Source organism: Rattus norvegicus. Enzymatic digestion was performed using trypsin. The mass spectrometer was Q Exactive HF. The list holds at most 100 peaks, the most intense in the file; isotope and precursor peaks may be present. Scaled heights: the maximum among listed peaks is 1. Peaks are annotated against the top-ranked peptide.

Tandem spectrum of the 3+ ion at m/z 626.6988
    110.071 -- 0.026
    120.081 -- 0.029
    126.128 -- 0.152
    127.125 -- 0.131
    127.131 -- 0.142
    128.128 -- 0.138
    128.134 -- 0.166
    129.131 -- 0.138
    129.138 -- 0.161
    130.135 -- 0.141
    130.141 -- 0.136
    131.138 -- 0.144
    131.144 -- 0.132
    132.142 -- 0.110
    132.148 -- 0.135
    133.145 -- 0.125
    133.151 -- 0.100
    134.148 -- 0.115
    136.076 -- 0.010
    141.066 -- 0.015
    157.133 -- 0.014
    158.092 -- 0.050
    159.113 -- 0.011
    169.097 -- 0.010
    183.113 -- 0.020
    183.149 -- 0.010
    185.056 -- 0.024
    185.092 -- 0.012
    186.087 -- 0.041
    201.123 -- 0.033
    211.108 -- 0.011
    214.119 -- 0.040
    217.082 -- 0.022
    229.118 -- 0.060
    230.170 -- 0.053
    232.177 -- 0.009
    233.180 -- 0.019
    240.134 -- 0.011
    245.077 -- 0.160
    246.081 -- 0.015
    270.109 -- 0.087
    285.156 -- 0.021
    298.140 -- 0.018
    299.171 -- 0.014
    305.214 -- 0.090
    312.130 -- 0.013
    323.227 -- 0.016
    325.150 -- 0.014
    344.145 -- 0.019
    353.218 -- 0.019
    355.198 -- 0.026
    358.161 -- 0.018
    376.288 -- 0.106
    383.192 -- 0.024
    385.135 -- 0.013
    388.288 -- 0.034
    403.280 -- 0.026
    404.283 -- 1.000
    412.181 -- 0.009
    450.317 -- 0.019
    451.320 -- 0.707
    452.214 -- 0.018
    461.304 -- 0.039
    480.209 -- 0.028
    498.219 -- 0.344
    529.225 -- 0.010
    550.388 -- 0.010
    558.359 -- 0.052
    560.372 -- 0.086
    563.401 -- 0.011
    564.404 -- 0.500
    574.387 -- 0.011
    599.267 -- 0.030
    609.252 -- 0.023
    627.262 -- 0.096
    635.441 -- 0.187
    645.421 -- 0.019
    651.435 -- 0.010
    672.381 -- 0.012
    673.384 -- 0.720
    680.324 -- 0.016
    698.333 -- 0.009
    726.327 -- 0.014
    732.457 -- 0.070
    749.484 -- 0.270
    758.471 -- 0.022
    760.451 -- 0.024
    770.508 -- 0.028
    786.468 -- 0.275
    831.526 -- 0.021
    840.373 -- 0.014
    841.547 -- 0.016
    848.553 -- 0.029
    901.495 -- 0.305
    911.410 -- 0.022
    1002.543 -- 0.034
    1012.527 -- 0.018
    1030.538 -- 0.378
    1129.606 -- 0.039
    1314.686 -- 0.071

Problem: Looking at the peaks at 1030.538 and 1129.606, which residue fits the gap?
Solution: The spacing comes out at 99.068. That corresponds to valine (V), residue mass 99.068.

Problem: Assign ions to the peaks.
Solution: [(451.32, "y1 +K[+304.2071]"), (564.40, "y2 +L"), (635.44, "y3 +A"), (749.48, "y4 +N"), (848.55, "y5 +V"), (404.28, "b1 +[+304.2071]-V"), (558.36, "b3 +PG"), (673.38, "b4 +D"), (786.47, "b5 +I"), (901.50, "b6 +D"), (1030.54, "b7 +E"), (1129.61, "b8 +V"), (1314.69, "b10 +NA"), (732.46, "y4-17"), (831.53, "y5-17"), (1012.53, "b7-18"), (376.29, "a1"), (758.47, "a5"), (1002.54, "a7"), (158.09, "NA-28 internal"), (186.09, "NA internal"), (201.12, "DI-28 internal"), (214.12, "VN internal"), (217.08, "DE-28 internal"), (229.12, "DI internal"), (245.08, "DE internal"), (270.11, "PGD internal"), (285.16, "VNA internal"), (299.17, "NAL internal"), (344.15, "DID internal"), (358.16, "IDE internal"), (383.19, "PGDI internal"), (498.22, "PGDID internal"), (627.26, "PGDIDE internal"), (305.21, "intact tag"), (126.13, "tag reporter"), (127.13, "tag reporter"), (127.13, "tag reporter"), (128.13, "tag reporter"), (128.13, "tag reporter"), (129.13, "tag reporter"), (129.14, "tag reporter"), (130.14, "tag reporter"), (130.14, "tag reporter"), (131.14, "tag reporter"), (131.14, "tag reporter"), (132.14, "tag reporter"), (132.15, "tag reporter"), (133.15, "tag reporter"), (133.15, "tag reporter"), (134.15, "tag reporter"), (246.08, "DE internal iso1")]

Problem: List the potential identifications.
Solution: [+304.2071]-VPGDIDEVNALK[+304.2071]
ID confidence: near certain, 99%

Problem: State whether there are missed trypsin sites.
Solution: No.

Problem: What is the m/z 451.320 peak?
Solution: At m/z 451.320 the ion is y1, which denotes the last residue (K), charge 1+.